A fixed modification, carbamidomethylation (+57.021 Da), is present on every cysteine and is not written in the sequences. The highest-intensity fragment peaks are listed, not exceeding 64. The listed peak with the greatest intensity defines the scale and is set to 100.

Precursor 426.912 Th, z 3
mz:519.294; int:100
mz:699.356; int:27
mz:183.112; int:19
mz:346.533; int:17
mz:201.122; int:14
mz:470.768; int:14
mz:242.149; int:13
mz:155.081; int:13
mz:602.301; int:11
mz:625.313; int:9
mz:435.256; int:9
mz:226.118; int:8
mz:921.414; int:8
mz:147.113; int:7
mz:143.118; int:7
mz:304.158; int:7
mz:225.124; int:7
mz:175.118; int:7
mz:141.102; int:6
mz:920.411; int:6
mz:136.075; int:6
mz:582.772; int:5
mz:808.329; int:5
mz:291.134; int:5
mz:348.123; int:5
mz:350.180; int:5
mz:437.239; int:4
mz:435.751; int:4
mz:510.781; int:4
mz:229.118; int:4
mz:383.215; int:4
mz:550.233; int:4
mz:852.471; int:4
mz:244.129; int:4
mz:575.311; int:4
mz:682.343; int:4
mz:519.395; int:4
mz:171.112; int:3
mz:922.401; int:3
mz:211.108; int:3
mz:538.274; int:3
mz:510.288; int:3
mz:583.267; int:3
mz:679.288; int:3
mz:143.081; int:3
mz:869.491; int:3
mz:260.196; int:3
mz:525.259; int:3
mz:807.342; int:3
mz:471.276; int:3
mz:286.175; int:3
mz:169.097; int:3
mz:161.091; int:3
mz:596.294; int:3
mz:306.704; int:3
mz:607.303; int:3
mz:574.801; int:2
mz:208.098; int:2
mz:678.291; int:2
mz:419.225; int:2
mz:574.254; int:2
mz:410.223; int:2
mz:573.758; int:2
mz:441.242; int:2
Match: LQPAGAEAIRPR, 0.90
Modified residues: none | Formula: C55H95N19O16 | Calculated monoisotopic mass: 1277.7204 Da | Backbone bonds with an ion: 5 of 11 | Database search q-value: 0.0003 | Neutral mass: 1277.714 Da | Stretches of unproven order: L1-Q2, G5-E7, A8-P11
Labelled peaks: 175.118 -> y1, 225.124 -> b2-17, 226.118 -> internal PAG, 242.149 -> b2, 306.704 -> y5^2+, 346.533 -> y10^3+, 470.768 -> y9^2+, 510.288 -> y10-18^2+, 510.781 -> y10-17^2+, 519.294 -> y10^2+, 852.471 -> y8-17, 869.491 -> y8

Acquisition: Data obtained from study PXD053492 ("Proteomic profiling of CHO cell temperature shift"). This sample is of Cricetulus griseus origin. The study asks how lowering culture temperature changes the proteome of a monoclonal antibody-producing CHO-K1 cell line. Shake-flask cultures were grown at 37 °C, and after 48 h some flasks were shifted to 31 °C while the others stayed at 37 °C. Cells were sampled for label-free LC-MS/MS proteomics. Recorded for this sample: strain: CHO-K1 (monoclonal antibody producing); material: cells; medium: SFM-II; treatment: temperature shift to 31 °C. Cleaved with trypsin. MS instrument: Orbitrap Eclipse | fragmentation: HCD.